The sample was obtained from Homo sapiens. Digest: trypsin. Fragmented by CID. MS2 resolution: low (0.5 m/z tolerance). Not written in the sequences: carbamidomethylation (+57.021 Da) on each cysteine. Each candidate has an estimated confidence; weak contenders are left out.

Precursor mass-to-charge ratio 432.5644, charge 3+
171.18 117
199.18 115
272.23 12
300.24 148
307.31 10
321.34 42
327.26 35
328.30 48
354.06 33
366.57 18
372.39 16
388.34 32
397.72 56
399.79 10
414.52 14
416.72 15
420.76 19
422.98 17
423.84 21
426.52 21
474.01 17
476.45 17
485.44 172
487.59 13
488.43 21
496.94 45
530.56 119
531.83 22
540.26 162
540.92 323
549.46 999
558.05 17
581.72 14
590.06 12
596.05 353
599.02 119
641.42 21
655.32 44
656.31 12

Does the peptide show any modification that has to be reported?
No, nothing to report.

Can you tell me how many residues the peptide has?
Residues: 12.

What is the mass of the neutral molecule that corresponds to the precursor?
That works out to 1294.671 Da: (m/z − 1.00728) × 3.

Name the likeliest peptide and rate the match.
1. VVQGKEPAHLMS: 99%

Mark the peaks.
171.18 a2; 199.18 b2; 321.34 b6 2+; 327.26 b3; 328.30 y6 2+; 485.44 y9 2+; 530.56 b10 2+; 540.26 y5-H2O or y10-H2O 2+; 549.46 y10 2+; 596.05 b11 2+; 599.02 y11 2+; 641.42 b6; 655.32 y6; 656.31 y6 M+1

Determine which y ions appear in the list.
y6, y9, y10 and y11.